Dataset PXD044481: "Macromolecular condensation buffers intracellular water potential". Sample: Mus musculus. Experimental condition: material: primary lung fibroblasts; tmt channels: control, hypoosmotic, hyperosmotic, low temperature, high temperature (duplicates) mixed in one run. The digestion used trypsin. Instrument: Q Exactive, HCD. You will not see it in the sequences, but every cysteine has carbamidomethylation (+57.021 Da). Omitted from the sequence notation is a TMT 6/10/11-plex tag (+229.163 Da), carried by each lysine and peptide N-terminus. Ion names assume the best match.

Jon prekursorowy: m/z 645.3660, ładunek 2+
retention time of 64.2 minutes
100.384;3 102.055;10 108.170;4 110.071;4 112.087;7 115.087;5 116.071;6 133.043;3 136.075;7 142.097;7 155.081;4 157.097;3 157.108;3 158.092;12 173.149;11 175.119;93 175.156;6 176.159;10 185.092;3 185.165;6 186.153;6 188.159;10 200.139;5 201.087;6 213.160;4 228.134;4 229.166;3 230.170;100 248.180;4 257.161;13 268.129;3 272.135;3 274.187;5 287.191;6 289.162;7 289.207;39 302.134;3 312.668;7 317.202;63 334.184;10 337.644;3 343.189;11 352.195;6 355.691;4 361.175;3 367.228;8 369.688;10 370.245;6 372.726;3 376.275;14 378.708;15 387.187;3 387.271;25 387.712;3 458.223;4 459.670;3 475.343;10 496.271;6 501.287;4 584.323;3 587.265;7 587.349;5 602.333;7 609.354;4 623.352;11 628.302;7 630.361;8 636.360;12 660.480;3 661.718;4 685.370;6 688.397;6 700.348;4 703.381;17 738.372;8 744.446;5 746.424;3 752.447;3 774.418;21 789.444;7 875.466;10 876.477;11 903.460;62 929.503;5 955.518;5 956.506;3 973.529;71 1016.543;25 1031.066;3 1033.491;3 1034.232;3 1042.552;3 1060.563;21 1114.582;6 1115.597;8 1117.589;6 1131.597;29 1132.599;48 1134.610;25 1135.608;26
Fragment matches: 175.12 = y1+ +R, 274.19 = y2+ +V, 387.27 = y3+ +L, 587.35 = y5+ +AE, 688.40 = y6+ +T, 789.44 = y7+ +T, 876.48 = y8+ +S, 973.53 = y9+ +P, 317.20 = b1+ +S, 501.29 = b3+ +PS, 602.33 = b4+ +T, 703.38 = b5+ +T, 774.42 = b6+ +A, 903.46 = b7+ +E, 1016.54 = b8+ +L, 157.11 = y1-H2O+, 158.09 = y1-NH3+, 257.16 = y2-NH3+, 370.25 = y3-NH3+, 955.52 = y9-H2O+, 956.51 = y9-NH3+, 584.32 = b4-H2O+, 685.37 = b5-H2O+, 289.21 = a1+, 746.42 = a6+, 875.47 = a7+, 636.36 = precursor-H2O++, 157.10 = int PS-CO, 185.09 = int PS, 185.17 = int LV-CO, 201.09 = int AE, 213.16 = int LV, 302.13 = int TAE, 387.19 = int PSTT, 458.22 = int PSTTA, 587.27 = int PSTTAE, 102.06 = Imm-E, 112.09 = Imm-R-NH3, 230.17 = tag ion
Candidates:
1. SPSTTAELVR 0.99
Elemental formula: C52[13C]4H97N14[15N]O19
Mass error: -1.2 ppm
Intensity explained: 59%
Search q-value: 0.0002
Taxon: Mus musculus